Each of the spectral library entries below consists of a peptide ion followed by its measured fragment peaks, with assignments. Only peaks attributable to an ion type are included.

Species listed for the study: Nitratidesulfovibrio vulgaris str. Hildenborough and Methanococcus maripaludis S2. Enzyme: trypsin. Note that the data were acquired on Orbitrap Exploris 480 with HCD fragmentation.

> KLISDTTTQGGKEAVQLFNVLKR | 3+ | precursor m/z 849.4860
1) 175.119/39 = y1
2) 242.187/21 = b2
3) 355.272/32 = b3
4) 557.333/19 = b5
5) 629.420/20 = y5
6) 680.363/21 = b13(2+)
7) 715.881/23 = b14(2+)
8) 765.416/19 = b15(2+)
9) 776.483/47 = y6
10) 779.963/18 = y14(2+)
11) 843.492/28 = precursor-18(3+)
12) 843.815/65 = precursor-17(3+)
13) 889.568/39 = y7
14) 988.528/20 = b9
15) 995.561/35 = y18(2+)
16) 1017.625/66 = y8
17) 1053.078/26 = y19(2+)
18) 1096.598/100 = y20(2+)
19) 1116.695/27 = y9
20) 1144.621/16 = y21-17(2+)
21) 1153.147/94 = y21(2+)
22) 1187.726/29 = y10
23) 1209.678/45 = y22(2+)
24) 1316.766/20 = y11
Match confidence: almost certain, 99%